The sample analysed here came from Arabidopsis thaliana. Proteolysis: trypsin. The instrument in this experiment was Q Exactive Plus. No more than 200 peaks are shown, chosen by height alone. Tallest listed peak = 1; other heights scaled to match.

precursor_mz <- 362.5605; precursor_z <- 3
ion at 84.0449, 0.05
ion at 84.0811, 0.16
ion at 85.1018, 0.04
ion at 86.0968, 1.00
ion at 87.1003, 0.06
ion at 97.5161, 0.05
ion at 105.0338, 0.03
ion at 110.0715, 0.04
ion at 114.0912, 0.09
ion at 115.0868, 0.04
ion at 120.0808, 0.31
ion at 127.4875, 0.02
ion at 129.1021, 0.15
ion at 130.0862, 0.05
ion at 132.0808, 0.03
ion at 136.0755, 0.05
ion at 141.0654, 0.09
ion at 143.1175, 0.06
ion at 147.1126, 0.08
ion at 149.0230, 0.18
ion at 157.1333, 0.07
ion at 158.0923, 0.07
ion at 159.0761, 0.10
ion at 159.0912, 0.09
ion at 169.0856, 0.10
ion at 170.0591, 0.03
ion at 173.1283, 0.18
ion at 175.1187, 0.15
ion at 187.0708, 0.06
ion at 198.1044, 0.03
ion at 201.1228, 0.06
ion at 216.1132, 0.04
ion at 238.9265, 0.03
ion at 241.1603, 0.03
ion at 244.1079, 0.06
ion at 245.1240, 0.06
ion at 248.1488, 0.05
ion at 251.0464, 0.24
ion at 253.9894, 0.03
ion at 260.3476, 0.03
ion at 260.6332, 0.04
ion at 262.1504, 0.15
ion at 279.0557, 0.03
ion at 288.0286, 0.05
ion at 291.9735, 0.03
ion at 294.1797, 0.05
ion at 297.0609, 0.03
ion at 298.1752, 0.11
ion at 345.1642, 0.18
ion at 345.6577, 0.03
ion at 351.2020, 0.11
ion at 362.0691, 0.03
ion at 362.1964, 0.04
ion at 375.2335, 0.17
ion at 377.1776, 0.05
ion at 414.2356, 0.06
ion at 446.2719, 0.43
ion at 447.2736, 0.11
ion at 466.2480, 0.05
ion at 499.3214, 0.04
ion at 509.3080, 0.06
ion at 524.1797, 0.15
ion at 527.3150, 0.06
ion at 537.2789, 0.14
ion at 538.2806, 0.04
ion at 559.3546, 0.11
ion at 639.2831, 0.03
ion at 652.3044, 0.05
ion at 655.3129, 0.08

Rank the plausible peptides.
KTPSILALSR (confidence 99%)

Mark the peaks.
84.08 = immonium K-NH3 | 86.10 = immonium L/I | 87.10 = immonium L/I iso1 | 158.09 = y1-NH3 | 175.12 = y1 | 245.12 = y2-NH3 | 262.15 = y2 | 298.18 = internal-PSI | 375.23 = y3 | 414.24 = b4 | 446.27 = y4 | 447.27 = y4 iso1 | 499.32 = a5 | 509.31 = b5-H2O | 527.32 = b5 | 559.35 = y5

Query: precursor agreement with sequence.
Expected m/z 362.5608; deviation -0.7 ppm.

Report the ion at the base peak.
The signal at m/z 86.0968 corresponds to immonium L/I, namely the immonium ion of leucine or isoleucine.

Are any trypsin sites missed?
Missed cleavage count: 1; located after K1.

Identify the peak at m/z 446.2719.
That's y4 at m/z 446.2719, in other words the last 4 residues (ALSR), charge 1+.